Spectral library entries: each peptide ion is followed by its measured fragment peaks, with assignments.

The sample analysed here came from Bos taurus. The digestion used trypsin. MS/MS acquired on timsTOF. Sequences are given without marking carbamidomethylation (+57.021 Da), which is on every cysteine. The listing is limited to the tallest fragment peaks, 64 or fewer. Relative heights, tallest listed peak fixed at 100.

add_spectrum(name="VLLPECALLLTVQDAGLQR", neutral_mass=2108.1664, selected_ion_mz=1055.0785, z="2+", mzs=np.array([227.099, 298.208, 373.206, 387.124, 414.220, 439.324, 473.276, 475.195, 507.324, 518.248, 544.315, 571.252, 581.612, 612.335, 621.357, 659.343, 670.313, 684.337, 712.375, 723.394, 751.406, 753.380, 754.340, 779.910, 783.392, 784.405, 787.394, 797.421, 814.390, 817.396, 821.392, 825.425, 865.361, 883.962, 886.473, 892.514, 896.489, 898.468, 898.491, 926.487, 930.440, 950.025, 973.468, 987.518, 988.558, 1009.566, 1023.559, 1024.528, 1056.731, 1057.554, 1078.549, 1100.592, 1122.659, 1122.695, 1165.582, 1213.691, 1224.693, 1323.766, 1340.797, 1402.801, 1783.929, 1897.000, 2091.139, 2109.157]), intensities=np.array([3, 2, 4, 3, 3, 5, 8, 4, 3, 3, 4, 11, 3, 3, 3, 7, 3, 19, 2, 2, 3, 5, 3, 3, 3, 12, 12, 30, 2, 4, 4, 3, 3, 3, 14, 11, 7, 4, 6, 3, 2, 5, 3, 44, 2, 19, 2, 3, 2, 4, 2, 19, 6, 2, 3, 8, 3, 4, 2, 3, 100, 21, 11, 78]), ann=["int(PE)", "int(ALL)", "", "", "", "", "y4+", "", "", "", "y5+", "int(PECAL)", "", "", "", "y6+", "", "int(PECALL)", "b6+", "", "", "", "", "", "b7+", "", "y7+", "", "", "", "", "", "", "y16-NH3++", "y8+", "", "b8+", "", "", "", "", "", "", "y9+", "", "b9+", "", "", "", "", "", "y10+", "b10+", "", "", "y11+", "", "", "", "", "y16+", "y17+", "", "precursor+"])
Certainty: 0.99

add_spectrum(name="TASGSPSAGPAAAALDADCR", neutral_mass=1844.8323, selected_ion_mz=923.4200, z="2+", mzs=np.array([299.134, 313.146, 315.128, 335.145, 386.186, 404.170, 404.181, 451.177, 469.203, 521.206, 522.216, 522.267, 562.241, 563.314, 565.768, 567.178, 571.656, 588.258, 591.646, 592.230, 623.292, 624.281, 631.296, 636.234, 659.230, 659.292, 665.361, 695.372, 696.329, 717.318, 739.756, 749.314, 749.350, 765.362, 771.308, 787.843, 807.437, 819.265, 820.359, 831.374, 838.368, 840.386, 872.899, 873.386, 884.415, 891.388, 895.937, 905.878, 906.918, 913.484, 914.919, 915.387, 938.438, 955.420, 956.446, 962.428, 1026.478, 1130.512, 1187.542, 1211.588, 1258.572, 1442.652, 1442.669, 1845.824]), intensities=np.array([3, 5, 3, 3, 3, 5, 4, 3, 2, 7, 6, 2, 3, 3, 5, 2, 3, 3, 2, 3, 3, 3, 3, 17, 3, 5, 2, 3, 3, 8, 2, 6, 3, 3, 5, 3, 2, 3, 12, 3, 4, 3, 4, 3, 5, 7, 3, 3, 4, 2, 10, 5, 3, 4, 5, 14, 6, 8, 21, 2, 4, 9, 54, 100]), ann=["b4-H2O+", "int(PSAG)", "", "y2+", "", "", "b5+", "", "", "y4+", "", "", "", "", "y11++", "", "", "b7+", "", "", "", "", "a8+", "y5+", "", "b8+", "", "", "", "", "", "y6+", "", "y16++", "", "", "", "", "y7+", "", "", "", "y19++", "y8-H2O+", "b11+", "y8+", "", "", "", "", "precursor-NH3++", "", "", "", "", "y9+", "b13+", "y11+", "y12+", "", "y13+", "", "y15+", "precursor+"])
Certainty: 0.99

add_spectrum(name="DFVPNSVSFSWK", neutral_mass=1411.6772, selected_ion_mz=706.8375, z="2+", mzs=np.array([218.082, 228.099, 235.110, 263.102, 272.155, 277.180, 281.121, 333.191, 354.202, 389.238, 397.210, 400.195, 455.654, 458.266, 467.221, 482.114, 500.120, 511.212, 517.755, 526.258, 526.275, 535.245, 546.270, 560.644, 562.635, 565.201, 565.273, 579.659, 581.793, 583.294, 606.656, 612.767, 619.737, 623.202, 627.750, 654.317, 660.291, 665.304, 678.357, 680.327, 686.135, 697.324, 719.328, 753.376, 755.402, 759.303, 759.348, 769.355, 775.374, 786.385, 807.390, 840.421, 843.430, 899.399, 904.404, 914.553, 916.562, 922.416, 925.460, 954.462, 960.464, 1051.511, 1051.517, 1053.459]), intensities=np.array([4, 5, 10, 16, 6, 7, 4, 15, 7, 6, 5, 6, 4, 5, 7, 6, 15, 5, 6, 48, 10, 5, 5, 34, 16, 5, 31, 5, 6, 5, 8, 6, 5, 5, 5, 18, 5, 5, 13, 7, 6, 6, 5, 6, 5, 6, 5, 7, 6, 11, 7, 8, 5, 6, 8, 13, 6, 23, 5, 10, 5, 87, 100, 56]), ann=["", "", "a2+", "b2+", "", "", "", "y2+", "", "", "", "", "", "", "", "", "", "", "y9-NH3++", "y9++", "", "", "", "", "", "", "", "", "", "", "", "", "", "", "", "y5+", "b6+", "", "", "", "", "", "", "y6+", "", "", "", "", "", "", "", "y7+", "", "", "", "", "", "", "", "y8+", "", "", "y9+", ""])
Certainty: 0.90